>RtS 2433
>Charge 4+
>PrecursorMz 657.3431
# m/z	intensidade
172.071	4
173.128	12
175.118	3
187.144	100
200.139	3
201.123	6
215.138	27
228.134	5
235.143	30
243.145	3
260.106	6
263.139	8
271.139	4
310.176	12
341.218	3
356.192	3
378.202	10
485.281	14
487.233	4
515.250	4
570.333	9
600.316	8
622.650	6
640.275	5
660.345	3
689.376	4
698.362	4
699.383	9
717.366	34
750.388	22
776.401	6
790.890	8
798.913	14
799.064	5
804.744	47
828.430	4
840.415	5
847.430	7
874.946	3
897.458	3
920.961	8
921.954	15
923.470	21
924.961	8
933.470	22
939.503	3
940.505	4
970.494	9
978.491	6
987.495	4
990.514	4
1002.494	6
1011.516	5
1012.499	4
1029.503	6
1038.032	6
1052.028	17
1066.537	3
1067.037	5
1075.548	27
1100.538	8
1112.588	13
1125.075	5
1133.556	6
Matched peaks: {"310.176": "y2 +YK", "570.333": "y4 +LF", "933.470": "y15++", "622.650": "y15+++", "660.345": "y16+++ +L", "698.362": "y17+++ +N", "1075.548": "y18++ +G", "717.366": "y18+++", "1125.075": "y19++ +V", "750.388": "y19+++", "804.744": "y20+++ +Y", "215.138": "b2 +TI", "378.202": "b3 +Y", "847.430": "y13-H2O++", "924.961": "y15-NH3++", "1038.032": "y17-H2O++", "1066.537": "y18-H2O++", "1067.037": "y18-NH3++", "1012.499": "b10-H2O", "187.144": "a2", "172.071": "internal GN", "200.139": "internal NL-CO", "228.134": "internal NL", "235.143": "internal YV-CO", "263.139": "internal YV", "271.139": "internal VGN"}
ID: TIYVGNLPGDIREREVEDLFYK
Certainty: 45%
Competing matches: TLYVGNLPGDIREREVEDLFYK (prob. 45%)
Leucine and isoleucine cannot be told apart here.

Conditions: Sample origin: Nicotiana benthamiana. Experimental condition: material: leaf; treatment: vehicle (DMSO). The digest was prepared with trypsin. For these measurements the instrument was Q Exactive and fragmentation was done by HCD.